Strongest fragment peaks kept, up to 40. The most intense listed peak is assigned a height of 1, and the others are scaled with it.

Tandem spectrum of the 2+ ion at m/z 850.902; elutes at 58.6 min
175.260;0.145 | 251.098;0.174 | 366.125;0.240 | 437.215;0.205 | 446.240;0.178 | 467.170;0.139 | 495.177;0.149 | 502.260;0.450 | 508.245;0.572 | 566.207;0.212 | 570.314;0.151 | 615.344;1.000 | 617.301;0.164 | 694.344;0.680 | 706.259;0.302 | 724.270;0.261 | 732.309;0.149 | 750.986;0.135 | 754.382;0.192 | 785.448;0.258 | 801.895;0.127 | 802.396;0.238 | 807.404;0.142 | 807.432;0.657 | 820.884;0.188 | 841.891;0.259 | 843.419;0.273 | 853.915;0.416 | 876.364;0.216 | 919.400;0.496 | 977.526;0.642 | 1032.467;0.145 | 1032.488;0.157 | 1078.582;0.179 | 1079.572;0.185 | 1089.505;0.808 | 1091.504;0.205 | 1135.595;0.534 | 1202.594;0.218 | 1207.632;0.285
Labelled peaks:
251.098	b(2)
366.125	b(3)
437.215	y(3)
467.170	a(4)
495.177	b(4)
508.245	y(4)
566.207	b(5)
694.344	y(6)
706.259	b(7)-H2O
724.270	b(7)
807.404	y(15)^2+
807.432	y(7)
841.891	parent-H2O^2+
876.364	b(9)-H2O
977.526	y(9)
1078.582	y(10)
1135.595	y(11)
Candidate: SYDEAGTGLLSVADFR - firm
Mods: none
Monoisotopic mass: 1699.8053 Da
Intensity explained: 46%
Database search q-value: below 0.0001
Measured neutral mass: 1699.789 Da

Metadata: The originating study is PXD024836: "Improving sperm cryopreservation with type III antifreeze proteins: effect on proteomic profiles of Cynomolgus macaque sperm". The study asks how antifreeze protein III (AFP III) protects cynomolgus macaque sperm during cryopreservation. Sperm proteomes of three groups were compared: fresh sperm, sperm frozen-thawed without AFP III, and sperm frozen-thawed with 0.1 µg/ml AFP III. The sample: organism: Macaca fascicularis; material: sperm. Protease for the digest: trypsin. Source instrument: timsTOF Pro.